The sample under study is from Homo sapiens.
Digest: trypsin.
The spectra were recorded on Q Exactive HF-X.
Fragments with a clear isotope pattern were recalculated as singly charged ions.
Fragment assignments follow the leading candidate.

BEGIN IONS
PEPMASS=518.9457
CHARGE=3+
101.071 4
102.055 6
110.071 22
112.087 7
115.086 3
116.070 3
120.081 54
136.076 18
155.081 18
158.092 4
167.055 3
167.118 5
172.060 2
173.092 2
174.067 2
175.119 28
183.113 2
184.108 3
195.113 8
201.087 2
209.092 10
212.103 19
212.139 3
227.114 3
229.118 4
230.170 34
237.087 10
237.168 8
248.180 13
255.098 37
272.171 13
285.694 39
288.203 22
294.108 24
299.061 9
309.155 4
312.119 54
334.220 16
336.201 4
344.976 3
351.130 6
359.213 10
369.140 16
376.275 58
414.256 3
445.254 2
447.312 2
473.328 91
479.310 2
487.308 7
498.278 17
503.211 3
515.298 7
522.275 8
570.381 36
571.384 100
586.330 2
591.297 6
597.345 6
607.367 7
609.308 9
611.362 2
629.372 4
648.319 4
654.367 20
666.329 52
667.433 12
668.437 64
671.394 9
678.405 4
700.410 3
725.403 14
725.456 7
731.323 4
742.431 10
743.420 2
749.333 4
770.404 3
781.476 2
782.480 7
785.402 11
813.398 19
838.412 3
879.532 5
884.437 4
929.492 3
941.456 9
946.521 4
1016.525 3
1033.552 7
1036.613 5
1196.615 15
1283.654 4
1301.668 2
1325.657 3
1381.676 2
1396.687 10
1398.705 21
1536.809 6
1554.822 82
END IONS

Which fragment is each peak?
y1 +R = 175.119 | y2 +P = 272.171 | y6 = 671.394 | y6^2 = 336.201 | y7 +A = 742.431 | y8^2 +F = 445.254 | y9 +G = 946.521 | y10 +S = 1033.552 | y11 +Y = 1196.615 | b1 +(tmt)-E = 359.213 | b2 +Y = 522.275 | b3 +S = 609.308 | b4 +G = 666.329 | b5 +F = 813.398 | b6 +A = 884.437 | b7 +G = 941.456 | b10 +VSR = 1283.654 | y1-17 = 158.092 | y4-17 = 498.278 | y5-17 = 597.345 | y6-17 = 654.367 | y7-17 = 725.403 | y9-17 = 929.492 | y10-17 = 1016.525 | b3-18 = 591.297 | b4-18 = 648.319 | a5 = 785.402 | parent = 1554.822 | Imm-E = 102.055 | Imm-R-17 = 112.087 | Imm-F = 120.081 | Imm-Y = 136.076 | cleaved tag = 230.170

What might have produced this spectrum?
(tmt)-EYSGFAGVSRPR, very strong

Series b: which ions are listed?
b1, b2, b3, b4, b5, b6, b7 and b10.

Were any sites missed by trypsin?
Missed sites: 0.

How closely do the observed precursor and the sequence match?
We calculate m/z 518.9457, so the error is 0.0 ppm.